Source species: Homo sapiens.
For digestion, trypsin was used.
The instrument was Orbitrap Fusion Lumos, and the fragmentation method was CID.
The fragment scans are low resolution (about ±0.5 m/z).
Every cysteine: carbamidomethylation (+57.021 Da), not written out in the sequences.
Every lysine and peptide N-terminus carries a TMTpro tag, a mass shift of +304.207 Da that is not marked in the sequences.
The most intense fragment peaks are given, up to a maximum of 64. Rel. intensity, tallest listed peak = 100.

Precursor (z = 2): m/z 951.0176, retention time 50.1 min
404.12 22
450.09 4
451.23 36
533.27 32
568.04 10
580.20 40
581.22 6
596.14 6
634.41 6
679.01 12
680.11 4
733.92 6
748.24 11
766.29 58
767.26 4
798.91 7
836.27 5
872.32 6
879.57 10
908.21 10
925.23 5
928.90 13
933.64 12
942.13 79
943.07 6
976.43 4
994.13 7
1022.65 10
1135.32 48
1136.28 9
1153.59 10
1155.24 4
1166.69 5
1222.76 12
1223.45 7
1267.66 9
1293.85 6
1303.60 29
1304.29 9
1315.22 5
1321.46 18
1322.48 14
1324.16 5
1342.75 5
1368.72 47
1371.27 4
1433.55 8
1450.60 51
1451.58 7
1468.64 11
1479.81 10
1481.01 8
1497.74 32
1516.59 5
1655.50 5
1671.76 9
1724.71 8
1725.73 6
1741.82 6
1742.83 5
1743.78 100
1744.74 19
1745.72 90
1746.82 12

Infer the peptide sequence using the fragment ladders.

The precursor, m/z 951.0176 with charge state 2+, has neutral mass 1900.021 Da.

For the y series, read from the C-terminus and start from water plus a proton (19.018):
y1 451.23: +432.21 = K(+304.21)
y2 580.20: +128.97 = E
y3 679.01: +98.81 = V
y4 766.29: +87.28 = S
y5 879.57: +113.28 = L/I
y7 1153.59: +274.02 = a gap that fits C(+57.02) + N, or H + H (order open)
y8 1267.66: +114.07 = N
y9 1368.72: +101.06 = T
y10 1497.74: +129.02 = E
Interval from the last y ion to the full peptide (MH+): 403.29 = V with the terminal +304.21

The b-ion series, read from the N-terminus, with a start of 1.007 (one proton):
b1 404.12: +403.11 = V with the terminal +304.21
b2 533.27: +129.15 = E
b4 748.24: +214.97 = a gap that fits N + T, or Q + S (order open)
b5 908.21: +159.97 = C(+57.02)
b7 1135.32: +227.11 = a gap that fits A + R, or L/I + N, or Q + V (order open)
b 1321.46: +186.14 = a gap that fits W, or A + D, or E + G, or S + V (order open)
b 1450.60: +129.14 = E
Last b -> MH+ - H2O (whole peptide): 432.42 = K(+304.21)

The complement of y 879.57 lies 114.26 from b 908.21: N

The assignment is VETNCNLSVEK, and calculation gives its mass as 1900.022 Da. The steps do not tell L from I, so the letters chosen there are not shown by the ladders.

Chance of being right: 99%
Matched peaks: y1 at 451.23, y2 at 580.20, y3 at 679.01, y4 at 766.29, y5 at 879.57, y7 at 1153.59, y8 at 1267.66, y9 at 1368.72, y10 at 1497.74, b1 at 404.12, b2 at 533.27, b4 at 748.24, b5 at 908.21, b7 at 1135.32, b9 at 1321.46, b10 at 1450.60, y6-NH3 at 976.43, b9-H2O at 1303.60, b10-NH3 at 1433.55, p-H2O(2+) at 942.13, y2 iso1 at 581.22, y3 iso1 at 680.11, y4 iso1 at 767.26, b7 iso1 at 1136.28, b9 iso1 at 1322.48, b10 iso1 at 1451.58